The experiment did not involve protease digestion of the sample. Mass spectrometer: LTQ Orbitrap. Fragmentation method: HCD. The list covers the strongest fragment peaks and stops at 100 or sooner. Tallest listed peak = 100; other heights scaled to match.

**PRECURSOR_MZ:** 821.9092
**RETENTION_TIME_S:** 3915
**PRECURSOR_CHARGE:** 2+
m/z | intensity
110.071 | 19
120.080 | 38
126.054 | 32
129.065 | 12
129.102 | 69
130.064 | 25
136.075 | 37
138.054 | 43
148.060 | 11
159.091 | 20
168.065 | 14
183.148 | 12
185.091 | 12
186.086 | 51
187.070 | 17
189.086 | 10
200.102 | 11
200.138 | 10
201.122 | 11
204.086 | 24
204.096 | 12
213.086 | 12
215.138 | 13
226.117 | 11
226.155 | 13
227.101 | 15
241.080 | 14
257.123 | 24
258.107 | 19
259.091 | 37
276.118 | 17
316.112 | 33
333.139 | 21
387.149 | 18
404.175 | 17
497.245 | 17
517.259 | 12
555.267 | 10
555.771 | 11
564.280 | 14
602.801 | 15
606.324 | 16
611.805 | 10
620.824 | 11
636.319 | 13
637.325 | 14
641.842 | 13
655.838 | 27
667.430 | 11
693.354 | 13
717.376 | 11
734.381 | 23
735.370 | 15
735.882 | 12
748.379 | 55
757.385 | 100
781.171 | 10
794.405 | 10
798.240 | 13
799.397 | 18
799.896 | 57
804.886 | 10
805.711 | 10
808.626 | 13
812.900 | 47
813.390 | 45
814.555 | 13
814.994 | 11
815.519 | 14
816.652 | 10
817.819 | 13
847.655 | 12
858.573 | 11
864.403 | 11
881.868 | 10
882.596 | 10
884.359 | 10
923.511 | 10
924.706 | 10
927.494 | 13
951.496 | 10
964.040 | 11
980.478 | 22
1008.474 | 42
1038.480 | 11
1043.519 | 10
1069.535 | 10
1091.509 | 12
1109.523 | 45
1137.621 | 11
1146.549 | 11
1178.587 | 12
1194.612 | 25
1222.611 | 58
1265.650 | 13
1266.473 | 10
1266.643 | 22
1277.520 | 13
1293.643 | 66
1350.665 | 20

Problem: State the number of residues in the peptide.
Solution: 13 residues in total.

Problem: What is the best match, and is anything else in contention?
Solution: [-17.0265]-QQTRRWWTLAGQE - confident

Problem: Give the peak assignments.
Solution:
mz,ion
148.060,y1
159.091,imm W
257.123,int(AGQ)
258.107,y2-H2O
259.091,y2-NH3
276.118,y2
316.112,y3-NH3
333.139,y3
387.149,y4-NH3
404.175,y4
497.245,b4
517.259,y5
555.267,b8-NH3^2
555.771,b8-NH3^2 iso1
611.805,b9-NH3^2
636.319,b5-NH3
655.838,b10^2
693.354,y11-H2O^2
748.379,b12^2
757.385,y12-H2O^2
812.900,parent-H2O^2
813.390,parent-NH3^2
1008.474,b7-NH3
1109.523,b8-NH3
1222.611,b9-NH3
1293.643,b10-NH3
1350.665,b11-NH3

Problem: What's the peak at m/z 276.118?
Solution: Peak m/z 276.118 -> y2: the last 2 residues (QE), charge 1+.